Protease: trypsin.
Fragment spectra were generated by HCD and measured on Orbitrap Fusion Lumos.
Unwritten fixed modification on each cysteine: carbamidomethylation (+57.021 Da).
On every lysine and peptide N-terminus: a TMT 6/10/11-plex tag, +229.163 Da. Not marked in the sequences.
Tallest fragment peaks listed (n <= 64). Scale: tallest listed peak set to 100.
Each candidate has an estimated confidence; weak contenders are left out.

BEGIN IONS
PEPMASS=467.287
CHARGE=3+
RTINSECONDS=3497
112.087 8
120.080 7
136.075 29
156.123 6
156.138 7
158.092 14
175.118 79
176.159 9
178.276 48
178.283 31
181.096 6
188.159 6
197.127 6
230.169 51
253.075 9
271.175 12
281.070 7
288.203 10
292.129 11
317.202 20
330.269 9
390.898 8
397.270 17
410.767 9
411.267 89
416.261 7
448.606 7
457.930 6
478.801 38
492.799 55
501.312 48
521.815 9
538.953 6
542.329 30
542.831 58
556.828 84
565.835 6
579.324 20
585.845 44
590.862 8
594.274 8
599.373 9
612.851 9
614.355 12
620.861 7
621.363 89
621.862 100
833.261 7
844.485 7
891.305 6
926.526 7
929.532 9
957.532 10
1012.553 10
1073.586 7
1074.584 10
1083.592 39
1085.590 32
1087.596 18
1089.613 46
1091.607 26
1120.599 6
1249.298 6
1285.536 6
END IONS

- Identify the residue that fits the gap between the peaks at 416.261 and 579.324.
  Peak-to-peak difference 163.063; matches tyrosine (Y), residue mass 163.063.

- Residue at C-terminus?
  Residue: arginine (R).

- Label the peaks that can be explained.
  112.087 -> Imm-R-NH3, 120.080 -> Imm-F, 136.075 -> Imm-Y, 158.092 -> y1-NH3, 175.118 -> y1, 230.169 -> whole tag, 271.175 -> y2-NH3, 288.203 -> y2, 317.202 -> b1, 411.267 -> b3++, 416.261 -> y3, 492.799 -> b4++, 542.329 -> y6++, 556.828 -> b5++, 579.324 -> y4

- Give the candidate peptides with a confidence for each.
  #1 SFKYQIR 0.98

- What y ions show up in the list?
  y1, y2, y3, y4 and y6.

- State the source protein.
  Thiol proteinase inhibitor (A0A8C0SVC3, Canis lupus), residues 73 to 79 (shared; other genes: 2).